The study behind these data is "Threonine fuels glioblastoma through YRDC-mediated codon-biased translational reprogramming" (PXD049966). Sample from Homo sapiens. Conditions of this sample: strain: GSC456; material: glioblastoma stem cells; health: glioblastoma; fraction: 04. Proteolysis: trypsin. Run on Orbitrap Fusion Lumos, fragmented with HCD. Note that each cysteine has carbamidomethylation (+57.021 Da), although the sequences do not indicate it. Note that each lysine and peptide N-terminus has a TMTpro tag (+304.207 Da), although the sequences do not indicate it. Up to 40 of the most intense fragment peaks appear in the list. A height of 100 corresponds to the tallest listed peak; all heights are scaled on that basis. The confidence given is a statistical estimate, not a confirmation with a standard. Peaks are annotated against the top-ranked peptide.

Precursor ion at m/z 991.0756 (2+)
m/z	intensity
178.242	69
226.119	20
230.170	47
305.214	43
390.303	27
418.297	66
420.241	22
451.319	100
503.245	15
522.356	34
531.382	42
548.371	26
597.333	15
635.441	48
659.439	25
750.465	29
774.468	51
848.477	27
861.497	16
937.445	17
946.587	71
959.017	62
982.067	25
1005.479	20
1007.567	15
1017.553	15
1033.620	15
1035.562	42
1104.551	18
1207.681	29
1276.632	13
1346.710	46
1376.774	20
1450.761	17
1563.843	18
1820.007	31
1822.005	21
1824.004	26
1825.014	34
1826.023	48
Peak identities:
451.319  y1
946.587  y6
418.297  b1
774.468  b4
635.441  y3
1346.710  b10
305.214  intact tag
531.382  b2
1035.562  b7
522.356  y2
750.465  y4
1207.681  y9
390.303  a1
659.439  b3
982.067  precursor-18^2+
1563.843  y12
1450.761  y11
861.497  b5
1017.553  b7-18
1007.567  a7
1033.620  y7
Putative IDs: {"LLQDSSSPVDLAK": 0.99}
Elemental formula: C75[13C]14H151N17[15N]4O28
Calculated monoisotopic mass: 1980.1389 Da
Precursor error: -1.1 ppm
Share of listed intensity explained: 58%
Cleavages seen: 11 of 12
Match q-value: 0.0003
From protein: Nuclear receptor coactivator 2 (NCOA2, Q15596)
Residues: 693-705
Organism: Homo sapiens
Measured neutral mass: 1980.137 Da
Residues whose order the peaks leave open: P8-V9